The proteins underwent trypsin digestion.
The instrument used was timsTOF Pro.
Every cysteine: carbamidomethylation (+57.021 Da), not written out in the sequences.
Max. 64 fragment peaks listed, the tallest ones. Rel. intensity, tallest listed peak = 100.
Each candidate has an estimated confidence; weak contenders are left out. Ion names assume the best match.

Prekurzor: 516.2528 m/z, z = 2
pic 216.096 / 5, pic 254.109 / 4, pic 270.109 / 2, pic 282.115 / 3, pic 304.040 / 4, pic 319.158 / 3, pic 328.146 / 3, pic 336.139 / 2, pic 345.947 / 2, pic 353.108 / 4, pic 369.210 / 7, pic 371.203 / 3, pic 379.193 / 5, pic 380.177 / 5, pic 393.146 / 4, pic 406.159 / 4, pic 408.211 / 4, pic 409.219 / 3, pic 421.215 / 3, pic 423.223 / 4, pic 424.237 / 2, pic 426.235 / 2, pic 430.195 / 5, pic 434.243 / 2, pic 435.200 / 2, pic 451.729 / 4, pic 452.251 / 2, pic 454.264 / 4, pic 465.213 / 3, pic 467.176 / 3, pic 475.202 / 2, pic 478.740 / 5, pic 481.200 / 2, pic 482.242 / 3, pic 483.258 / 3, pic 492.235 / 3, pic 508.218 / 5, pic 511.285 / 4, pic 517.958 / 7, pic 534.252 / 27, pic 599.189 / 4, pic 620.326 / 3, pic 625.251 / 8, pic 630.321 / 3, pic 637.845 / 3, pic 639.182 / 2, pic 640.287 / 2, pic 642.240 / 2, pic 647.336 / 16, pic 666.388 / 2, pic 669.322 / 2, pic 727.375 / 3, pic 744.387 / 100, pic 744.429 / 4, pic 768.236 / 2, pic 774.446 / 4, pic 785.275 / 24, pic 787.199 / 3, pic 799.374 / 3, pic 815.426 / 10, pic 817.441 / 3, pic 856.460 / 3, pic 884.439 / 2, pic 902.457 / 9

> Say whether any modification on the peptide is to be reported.
The answer is no.

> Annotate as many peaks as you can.
internal SQ: 216.096
b3-H2O: 270.109
y3: 319.158
internal SAPI: 369.210
internal PISQ: 426.235
y4-NH3: 430.195
y9(2+): 451.729
internal PISQG: 483.258
y5: 534.252
y6: 647.336
y7: 744.387
y8: 815.426
y9-H2O: 884.439
y9: 902.457

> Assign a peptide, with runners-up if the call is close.
1. ESAPISQGDK	99%

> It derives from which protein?
tRNA uridine 5-carboxymethylaminomethyl modification enzyme MnmG (mnmG, A5FL86), residues 497 to 506.

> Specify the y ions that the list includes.
y3, y5, y6, y7, y8 and y9.

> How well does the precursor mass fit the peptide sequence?
Since the calculated m/z is 516.2538, the error works out to -2.0 ppm.

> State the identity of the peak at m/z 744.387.
m/z 744.387 is y7: the last 7 residues (PISQGDK), charge 1+.